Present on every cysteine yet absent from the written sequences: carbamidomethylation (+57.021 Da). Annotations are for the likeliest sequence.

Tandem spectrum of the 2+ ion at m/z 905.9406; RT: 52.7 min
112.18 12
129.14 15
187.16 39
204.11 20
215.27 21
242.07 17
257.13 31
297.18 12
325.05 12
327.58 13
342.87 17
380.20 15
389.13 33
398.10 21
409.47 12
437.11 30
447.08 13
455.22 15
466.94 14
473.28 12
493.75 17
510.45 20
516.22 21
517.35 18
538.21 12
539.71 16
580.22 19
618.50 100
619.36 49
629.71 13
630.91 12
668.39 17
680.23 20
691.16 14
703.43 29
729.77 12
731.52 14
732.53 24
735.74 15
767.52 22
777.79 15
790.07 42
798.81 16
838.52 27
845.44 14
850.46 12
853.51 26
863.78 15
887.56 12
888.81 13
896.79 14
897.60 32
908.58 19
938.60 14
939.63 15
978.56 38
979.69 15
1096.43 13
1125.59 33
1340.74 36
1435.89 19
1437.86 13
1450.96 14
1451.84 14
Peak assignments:
mz,ion
204.11,y2+
389.13,y4+
517.35,y6+
703.43,y8+
850.46,y9+
978.56,y11+
1125.59,y12+
1340.74,y15+
215.27,b2+
129.14,y1-H2O+
790.07,y17-H2O++
668.39,b7-H2O+
887.56,b9-NH3+
187.16,a2+
979.69,y11+ iso1
Suggested sequence: TLQQGSAFAGFGEGAGQGK
P(correct): 99%
Formula: C78H119N23O27
Calculated mass: 1809.8646 Da
Share of listed intensity explained: 29%
Backbone bonds with an ion: 9 of 18
Neutral mass: 1809.867 Da
Residues the ladder does not order: T1-L2, G5-A7, A9-G10, G12-E13, G14-A15, G16-Q17, G18-K19

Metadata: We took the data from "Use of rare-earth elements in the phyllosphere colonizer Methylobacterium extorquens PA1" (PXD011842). Species of origin: Methylorubrum extorquens PA1. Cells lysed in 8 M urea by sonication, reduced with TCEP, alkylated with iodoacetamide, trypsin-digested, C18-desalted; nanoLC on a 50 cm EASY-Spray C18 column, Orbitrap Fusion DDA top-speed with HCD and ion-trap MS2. Sample details: strain: PA1; material: bacterial cells. Protease used: trypsin. Spectra were acquired by HCD fragmentation; the instrument was Orbitrap Fusion. MS2 resolution: low (0.5 m/z tolerance).